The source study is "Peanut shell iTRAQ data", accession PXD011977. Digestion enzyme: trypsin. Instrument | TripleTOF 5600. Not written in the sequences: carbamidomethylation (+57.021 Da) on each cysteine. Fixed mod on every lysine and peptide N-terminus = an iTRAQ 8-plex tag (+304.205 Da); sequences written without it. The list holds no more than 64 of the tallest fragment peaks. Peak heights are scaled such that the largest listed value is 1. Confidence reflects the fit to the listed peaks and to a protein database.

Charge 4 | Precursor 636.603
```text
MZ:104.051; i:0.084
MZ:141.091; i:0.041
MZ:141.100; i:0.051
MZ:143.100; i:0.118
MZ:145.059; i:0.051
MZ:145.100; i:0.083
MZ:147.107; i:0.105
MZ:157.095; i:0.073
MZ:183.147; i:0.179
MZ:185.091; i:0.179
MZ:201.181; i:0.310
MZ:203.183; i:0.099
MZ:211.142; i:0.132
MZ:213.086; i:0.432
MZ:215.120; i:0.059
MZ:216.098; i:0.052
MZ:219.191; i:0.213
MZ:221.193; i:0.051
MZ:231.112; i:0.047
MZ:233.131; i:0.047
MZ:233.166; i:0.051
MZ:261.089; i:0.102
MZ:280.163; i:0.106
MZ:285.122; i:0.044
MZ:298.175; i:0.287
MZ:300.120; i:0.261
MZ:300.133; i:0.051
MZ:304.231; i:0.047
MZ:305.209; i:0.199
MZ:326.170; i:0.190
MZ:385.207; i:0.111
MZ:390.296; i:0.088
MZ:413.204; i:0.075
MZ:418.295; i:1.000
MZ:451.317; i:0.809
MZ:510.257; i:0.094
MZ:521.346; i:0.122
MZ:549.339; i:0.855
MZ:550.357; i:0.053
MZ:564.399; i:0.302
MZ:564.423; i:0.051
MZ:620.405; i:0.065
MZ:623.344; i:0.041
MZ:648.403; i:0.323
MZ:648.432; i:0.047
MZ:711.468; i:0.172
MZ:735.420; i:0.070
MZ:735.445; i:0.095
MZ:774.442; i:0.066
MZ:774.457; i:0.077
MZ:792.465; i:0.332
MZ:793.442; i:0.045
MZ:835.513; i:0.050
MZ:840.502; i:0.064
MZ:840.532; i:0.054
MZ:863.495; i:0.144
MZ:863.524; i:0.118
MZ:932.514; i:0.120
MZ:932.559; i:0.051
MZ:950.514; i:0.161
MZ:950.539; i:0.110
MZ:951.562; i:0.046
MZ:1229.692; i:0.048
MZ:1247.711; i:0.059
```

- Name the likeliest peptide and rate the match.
  LMVSGASPLSPDIMEFLK [0.99]

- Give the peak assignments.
  104.051 [immonium M]; 145.059 [internal SG]; 183.147 [internal PL-CO]; 185.091 [internal SP]; 211.142 [internal PL]; 213.086 [internal PD]; 216.098 [internal SGA]; 261.089 [internal ME]; 280.163 [internal SPL-H2O]; 298.175 [internal SPL]; 300.120 [internal SPD]; 326.170 [internal PDI]; 385.207 [internal SPLS]; 390.296 [a1]; 413.204 [internal LSPD]; 418.295 [b1]; 451.317 [y1]; 510.257 [internal PLSPD]; 521.346 [a2]; 549.339 [b2]; 564.399 [y2]; 620.405 [a3]; 648.403 [b3]; 711.468 [y3]; 735.445 [b4]; 774.442 [b5-H2O]; 792.465 [b5]; 840.502 [y4]; 863.495 [b6]; 932.514 [b7-H2O]; 950.539 [b7]; 1229.692 [b10-H2O]; 1247.711 [b10]

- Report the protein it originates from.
  Long-chain-fatty-acid--CoA ligase (Ahy_B05g078614, A0A444Z7I1), residues 415 to 432; the same sequence is also encoded elsewhere (other genes: 2).

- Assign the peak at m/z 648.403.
  The annotation at m/z 648.403 is b3, which stands for the first 3 residues (LMV), charge 1+.

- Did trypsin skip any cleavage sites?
  Missed sites: 0.